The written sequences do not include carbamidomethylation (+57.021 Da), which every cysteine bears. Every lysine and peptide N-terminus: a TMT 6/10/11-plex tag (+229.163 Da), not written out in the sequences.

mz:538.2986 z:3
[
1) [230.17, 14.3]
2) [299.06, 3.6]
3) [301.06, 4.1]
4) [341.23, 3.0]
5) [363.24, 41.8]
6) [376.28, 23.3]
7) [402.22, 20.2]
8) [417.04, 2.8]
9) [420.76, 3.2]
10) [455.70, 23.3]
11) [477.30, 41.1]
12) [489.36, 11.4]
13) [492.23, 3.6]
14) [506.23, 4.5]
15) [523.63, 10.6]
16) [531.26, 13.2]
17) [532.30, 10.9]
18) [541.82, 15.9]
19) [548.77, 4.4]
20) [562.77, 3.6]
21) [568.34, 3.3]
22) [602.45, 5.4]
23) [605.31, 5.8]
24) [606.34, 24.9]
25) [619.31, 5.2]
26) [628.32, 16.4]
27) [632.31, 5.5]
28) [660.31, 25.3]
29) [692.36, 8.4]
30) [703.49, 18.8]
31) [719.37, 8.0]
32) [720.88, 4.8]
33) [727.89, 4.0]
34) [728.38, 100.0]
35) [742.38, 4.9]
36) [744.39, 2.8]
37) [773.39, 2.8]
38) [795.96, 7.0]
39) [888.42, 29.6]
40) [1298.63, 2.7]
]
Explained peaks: 230.17 -> cleaved tag | 376.28 -> y1 | 402.22 -> b2 | 420.76 -> y5(2+) | 477.30 -> y6(2+) | 489.36 -> y2 | 531.26 -> b3 | 532.30 -> prec-H2O(3+) | 541.82 -> y7(2+) | 602.45 -> y3 | 606.34 -> y8(2+) | 632.31 -> a4 | 660.31 -> b4 | 703.49 -> y4 | 773.39 -> b5
Sequence: GDEELDTLIK and a sodium ion in place of a proton (+21.982 Da), position not fixed by the fragments
Match confidence: high, 90%
Protein: Histone H2A (CHLRE_13g567700v5, A8HRZ9)
Location: 105-114
Taxon: Chlamydomonas reinhardtii
Neutral mass: 1611.874 Da

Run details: Organism: Chlamydomonas reinhardtii. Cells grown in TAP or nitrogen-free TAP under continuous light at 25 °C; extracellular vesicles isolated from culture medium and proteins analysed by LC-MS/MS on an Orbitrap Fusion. Experimental condition: material: extracellular vesicles from culture medium. The digest was prepared with trypsin. Setup: Orbitrap Fusion, HCD.